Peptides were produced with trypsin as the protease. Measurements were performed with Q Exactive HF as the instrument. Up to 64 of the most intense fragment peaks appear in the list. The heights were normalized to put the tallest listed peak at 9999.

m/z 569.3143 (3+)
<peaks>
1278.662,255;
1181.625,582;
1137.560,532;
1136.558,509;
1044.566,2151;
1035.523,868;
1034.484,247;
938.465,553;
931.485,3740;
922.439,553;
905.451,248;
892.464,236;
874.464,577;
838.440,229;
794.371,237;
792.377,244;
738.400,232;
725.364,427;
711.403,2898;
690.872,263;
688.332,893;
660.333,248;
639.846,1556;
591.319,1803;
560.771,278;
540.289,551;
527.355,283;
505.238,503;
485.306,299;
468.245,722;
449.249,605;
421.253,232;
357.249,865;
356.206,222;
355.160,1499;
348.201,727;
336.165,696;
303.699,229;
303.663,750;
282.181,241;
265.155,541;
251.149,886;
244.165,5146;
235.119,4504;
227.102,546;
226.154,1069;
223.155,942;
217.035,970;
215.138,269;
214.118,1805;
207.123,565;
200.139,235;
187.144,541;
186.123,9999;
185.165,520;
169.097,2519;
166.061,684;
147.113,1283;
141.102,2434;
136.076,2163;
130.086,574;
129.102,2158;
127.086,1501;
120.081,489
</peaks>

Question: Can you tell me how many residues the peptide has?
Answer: 15 residues long.

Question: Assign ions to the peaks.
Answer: y1-H2O at 129.10 | y1-NH3 at 130.09 | Imm-Y at 136.08 | y1 at 147.11 | a2 at 186.12 | int. IT-CO at 187.14 | int. PH-CO at 207.12 | b2 at 214.12 | int. IT at 215.14 | int. HI-CO at 223.16 | y2-H2O at 226.15 | int. PE at 227.10 | int. PH at 235.12 | y2 at 244.17 | int. HI at 251.15 | int. TPH at 336.17 | int. PHI at 348.20 | int. PEQ at 355.16 | y6(2+) at 356.21 | y3 at 357.25 | int. ITPH at 449.25 | int. PEQL at 468.25 | y4 at 485.31 | y10(2+) at 591.32 | y11(2+) at 639.85 | y6 at 711.40 | y13-NH3(2+) at 738.40 | y7 at 874.46 | y8 at 931.49 | y9 at 1044.57 | y10 at 1181.63

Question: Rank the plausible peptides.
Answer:
  NVITPHIGYPEQLPK, 0.99

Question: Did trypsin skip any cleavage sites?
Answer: None.

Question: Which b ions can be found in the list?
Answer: b2.